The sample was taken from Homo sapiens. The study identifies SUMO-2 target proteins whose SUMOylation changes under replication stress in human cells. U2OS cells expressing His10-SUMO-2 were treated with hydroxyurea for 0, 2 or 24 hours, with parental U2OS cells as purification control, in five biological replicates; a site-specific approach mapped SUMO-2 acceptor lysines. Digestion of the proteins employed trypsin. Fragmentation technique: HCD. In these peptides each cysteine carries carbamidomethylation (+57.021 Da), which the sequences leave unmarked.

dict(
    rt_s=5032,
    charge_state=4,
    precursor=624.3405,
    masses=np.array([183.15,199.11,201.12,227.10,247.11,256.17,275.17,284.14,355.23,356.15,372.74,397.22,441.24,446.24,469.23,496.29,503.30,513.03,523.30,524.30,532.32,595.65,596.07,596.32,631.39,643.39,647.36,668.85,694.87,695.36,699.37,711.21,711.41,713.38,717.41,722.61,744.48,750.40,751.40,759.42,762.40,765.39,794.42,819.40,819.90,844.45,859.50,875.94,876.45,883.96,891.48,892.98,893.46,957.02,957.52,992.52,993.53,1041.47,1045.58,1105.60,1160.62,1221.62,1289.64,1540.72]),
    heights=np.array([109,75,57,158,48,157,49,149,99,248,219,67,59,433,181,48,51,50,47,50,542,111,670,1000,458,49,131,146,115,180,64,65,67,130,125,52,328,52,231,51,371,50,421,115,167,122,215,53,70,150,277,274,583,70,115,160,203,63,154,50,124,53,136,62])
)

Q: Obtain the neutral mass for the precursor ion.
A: Neutral mass = 4 × (m/z − 1.00728) = 2493.333 Da.

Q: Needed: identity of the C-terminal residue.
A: K, lysine.

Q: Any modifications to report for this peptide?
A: Modifications to report: none.

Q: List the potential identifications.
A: {"IPEELKPWLVEDWDLVTRQK": "99%"}

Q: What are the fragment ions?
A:
- 183.15: a2
- 275.17: y2
- 356.15: int PEE
- 372.74: y6++
- 397.22: int PWL
- 441.24: a4
- 469.23: b4
- 496.29: int PWLV
- 523.30: y8++
- 532.32: y4
- 595.65: y14+++
- 596.07: y19++++
- 596.32: y19++++ M+1
- 631.39: y5
- 694.87: y11++
- 744.48: y6
- 751.40: y12++
- 794.42: y19+++
- 844.45: y13++
- 859.50: y7
- 875.94: b14++
- 876.45: b14++ M+1
- 883.96: y14-H2O++
- 892.98: y14++
- 957.02: y15++
- 957.52: y15++ M+1
- 993.53: b8
- 1045.58: y8
- 1160.62: y9
- 1289.64: y10